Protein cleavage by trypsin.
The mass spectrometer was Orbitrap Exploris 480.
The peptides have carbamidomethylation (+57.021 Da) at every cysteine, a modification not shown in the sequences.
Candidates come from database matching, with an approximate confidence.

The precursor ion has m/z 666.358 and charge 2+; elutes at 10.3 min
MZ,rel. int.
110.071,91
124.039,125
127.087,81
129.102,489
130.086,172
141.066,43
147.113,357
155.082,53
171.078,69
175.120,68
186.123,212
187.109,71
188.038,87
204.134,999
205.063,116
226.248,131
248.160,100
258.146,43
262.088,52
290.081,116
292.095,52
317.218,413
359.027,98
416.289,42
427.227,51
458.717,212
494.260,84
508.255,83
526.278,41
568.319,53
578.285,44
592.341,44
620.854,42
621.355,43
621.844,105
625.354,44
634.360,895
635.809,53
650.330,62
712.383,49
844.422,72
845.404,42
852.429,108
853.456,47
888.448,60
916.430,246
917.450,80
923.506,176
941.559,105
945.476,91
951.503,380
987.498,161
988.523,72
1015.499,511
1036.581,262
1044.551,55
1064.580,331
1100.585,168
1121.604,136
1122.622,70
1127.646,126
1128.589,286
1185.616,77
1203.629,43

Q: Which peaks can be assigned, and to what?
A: 129.10 [y1-H2O] | 130.09 [y1-NH3] | 141.07 [b2-CH4SO] | 147.11 [y1] | 186.12 [y2-H2O] | 187.11 [y2-NH3] | 204.13 [y2] | 205.06 [b2] | 292.10 [b3] | 317.22 [y3] | 416.29 [y4] | 458.72 [b9²⁺] | 508.26 [b10²⁺] | 634.36 [precursor-CH4SO²⁺] | 845.40 [b8] | 852.43 [b9-CH4SO] | 916.43 [b9] | 941.56 [y9] | 951.50 [b10-CH4SO] | 987.50 [a10] | 1015.50 [b10] | 1064.58 [b11-CH4SO] | 1100.59 [a11] | 1121.60 [b12-CH4SO] | 1127.65 [y11] | 1128.59 [b11] | 1185.62 [b12]

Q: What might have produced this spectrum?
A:
- GM[Oxidation]SVSRPNAVIGK (secure)